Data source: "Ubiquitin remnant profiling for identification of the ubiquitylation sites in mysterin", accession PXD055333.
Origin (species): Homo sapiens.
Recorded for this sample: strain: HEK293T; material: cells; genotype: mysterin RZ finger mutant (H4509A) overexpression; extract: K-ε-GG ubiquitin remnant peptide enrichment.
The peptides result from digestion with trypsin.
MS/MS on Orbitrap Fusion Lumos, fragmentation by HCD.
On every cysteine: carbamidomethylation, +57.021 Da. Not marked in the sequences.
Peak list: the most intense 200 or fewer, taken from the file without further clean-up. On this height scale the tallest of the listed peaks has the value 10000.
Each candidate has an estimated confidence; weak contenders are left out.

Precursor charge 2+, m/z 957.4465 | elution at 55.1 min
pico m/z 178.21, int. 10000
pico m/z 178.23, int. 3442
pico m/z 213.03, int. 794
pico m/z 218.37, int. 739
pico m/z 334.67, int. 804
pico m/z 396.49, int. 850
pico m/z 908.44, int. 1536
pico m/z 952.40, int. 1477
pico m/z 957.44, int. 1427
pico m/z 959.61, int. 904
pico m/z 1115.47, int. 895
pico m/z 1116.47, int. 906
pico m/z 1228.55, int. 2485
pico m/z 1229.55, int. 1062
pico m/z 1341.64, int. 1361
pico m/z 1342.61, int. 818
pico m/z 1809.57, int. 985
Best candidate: TGDGK[GG]ILYSQCGDVMR [0.90]
Intensity explained: 32%
Cleavages seen: 4 of 15
Species: Homo sapiens
Precursor neutral mass: 1912.878 Da
Order not fixed by the main ion series: T1-K5, S9-R16
Peak assignments: 1228.55 [y10]; 952.40 [y8]; 957.44 [prec++]; 1341.64 [y11]; 1229.55 [y10 isotope]; 1116.47 [y9 isotope]; 1115.47 [y9]